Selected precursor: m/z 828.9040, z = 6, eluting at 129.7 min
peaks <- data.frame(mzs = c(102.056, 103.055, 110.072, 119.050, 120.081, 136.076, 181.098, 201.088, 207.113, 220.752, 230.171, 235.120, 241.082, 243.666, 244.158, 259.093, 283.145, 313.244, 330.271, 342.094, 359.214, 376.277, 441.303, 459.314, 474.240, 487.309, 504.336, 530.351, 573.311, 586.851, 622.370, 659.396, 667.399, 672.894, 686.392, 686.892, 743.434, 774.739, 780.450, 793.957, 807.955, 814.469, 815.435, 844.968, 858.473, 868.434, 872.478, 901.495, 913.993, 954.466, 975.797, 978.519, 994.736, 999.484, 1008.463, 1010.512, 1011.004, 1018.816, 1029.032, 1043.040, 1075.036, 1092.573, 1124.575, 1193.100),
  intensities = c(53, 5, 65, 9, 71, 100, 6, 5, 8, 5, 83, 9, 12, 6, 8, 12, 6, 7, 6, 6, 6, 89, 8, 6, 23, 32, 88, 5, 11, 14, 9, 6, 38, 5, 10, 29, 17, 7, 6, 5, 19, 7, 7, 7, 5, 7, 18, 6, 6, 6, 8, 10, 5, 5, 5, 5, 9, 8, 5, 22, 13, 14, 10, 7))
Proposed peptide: [+229.1629]-EDVIEK[+229.1629]AELEEM[+15.9949]EEVHPS[+79.9663]DEEEEETK[+229.1629]AESFYQK[+229.1629] (0.90) or [+229.1629]-EDVIEK[+229.1629]AELEEM[+15.9949]EEVHPSDEEEEET[+79.9663]K[+229.1629]AESFYQK[+229.1629] (0.05)
Mods: a TMT 6/10/11-plex tag on the N-terminus, a TMT 6/10/11-plex tag on K6, oxidation on M12, phosphorylation on S18, a TMT 6/10/11-plex tag on K26 and a TMT 6/10/11-plex tag on K33 | Theoretical neutral mass: 4967.3494 Da | Error: +6.2 ppm | Matched intensity: 83% | Bonds covered: 22 of 32 | From protein: Microtubule-associated protein 1A (Map1a, Q9QYR6) | Residues: 650-682 | Species: Mus musculus | Measured neutral mass: 4967.380 Da | Order not fixed by the main ion series: M12-E13, P17-E23, T25-E28
Marked peaks for the leading candidate:
immonium E: 102.056
immonium H: 110.072
immonium F: 120.081
immonium Y: 136.076
internal-AE: 201.088
tag ion: 230.171
internal-HP: 235.120
internal-EE-H2O: 241.082
y2-NH3++: 244.158
internal-EE: 259.093
b1: 359.214
y1: 376.277
internal-TK[+229.1629]-H2O: 441.303
internal-TK[+229.1629]: 459.314
b2: 474.240
y2-NH3: 487.309
y2: 504.336
internal-TK[+229.1629]A: 530.351
b3: 573.311
b6++: 586.851
b7++: 622.370
internal-ETK[+229.1629]A: 659.396
y3: 667.399
b4: 686.392
b8++: 686.892
b9++: 743.434
y9++: 780.450
b10++: 807.955
y4: 814.469
b5: 815.435
y10++: 844.968
b11++: 872.478
y5: 901.495
b13++: 1010.512
b13++ 13C: 1011.004
b14++: 1075.036
b15++: 1124.575
b16++: 1193.100

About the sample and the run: Material from Mus musculus was analysed. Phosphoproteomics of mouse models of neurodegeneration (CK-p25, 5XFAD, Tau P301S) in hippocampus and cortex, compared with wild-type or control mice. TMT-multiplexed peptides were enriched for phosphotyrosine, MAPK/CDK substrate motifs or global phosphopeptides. Sample details: method: TMT labelled, phosphopeptide enrichment, LC-MS/MS. The digesting enzyme was trypsin. Which fragmentation method? HCD.